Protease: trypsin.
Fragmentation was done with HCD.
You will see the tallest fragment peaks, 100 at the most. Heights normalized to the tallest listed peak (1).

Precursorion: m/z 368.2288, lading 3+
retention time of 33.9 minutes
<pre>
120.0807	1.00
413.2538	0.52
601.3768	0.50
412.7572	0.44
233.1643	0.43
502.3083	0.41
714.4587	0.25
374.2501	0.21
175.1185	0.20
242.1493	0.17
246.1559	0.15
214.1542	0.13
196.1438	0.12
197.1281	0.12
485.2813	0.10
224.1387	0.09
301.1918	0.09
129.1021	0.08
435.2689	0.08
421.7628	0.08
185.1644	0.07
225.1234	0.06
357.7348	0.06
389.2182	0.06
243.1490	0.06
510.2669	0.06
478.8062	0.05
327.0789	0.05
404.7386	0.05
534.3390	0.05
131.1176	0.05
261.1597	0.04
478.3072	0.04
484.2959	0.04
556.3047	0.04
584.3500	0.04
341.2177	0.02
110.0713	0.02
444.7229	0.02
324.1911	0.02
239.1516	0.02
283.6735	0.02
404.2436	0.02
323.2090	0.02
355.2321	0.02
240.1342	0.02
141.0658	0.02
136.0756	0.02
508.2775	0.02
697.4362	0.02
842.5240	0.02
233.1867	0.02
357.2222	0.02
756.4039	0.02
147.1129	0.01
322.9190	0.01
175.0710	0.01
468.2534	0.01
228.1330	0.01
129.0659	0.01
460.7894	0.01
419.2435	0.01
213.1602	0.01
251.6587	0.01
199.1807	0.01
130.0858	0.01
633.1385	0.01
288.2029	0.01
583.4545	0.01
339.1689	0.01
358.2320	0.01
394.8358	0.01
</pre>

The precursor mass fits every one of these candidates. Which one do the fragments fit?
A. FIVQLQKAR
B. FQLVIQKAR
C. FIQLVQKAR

C fits best.

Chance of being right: 99%
Ion assignments: {"120.08": "imm(F)", "175.12": "y1", "185.16": "int. LV-CO", "213.16": "int. LV", "214.15": "int. IQ-CO", "228.13": "int. VQ", "233.16": "a2", "242.15": "int. IQ", "243.15": "b2-H2O", "246.16": "y2", "251.66": "y4²⁺", "261.16": "b2", "301.19": "y5²⁺", "341.22": "int. QLV", "355.23": "int. IQL", "357.22": "y3-NH3", "357.73": "y6²⁺", "374.25": "y3", "389.22": "b3", "413.25": "y7-NH3²⁺", "421.76": "y7²⁺", "478.31": "y8²⁺", "478.81": "y8²⁺ M+1", "484.30": "b4-H2O", "485.28": "b4-NH3", "502.31": "b4", "584.35": "b5-NH3", "601.38": "b5", "697.44": "y6-NH3", "714.46": "y6", "842.52": "y7"}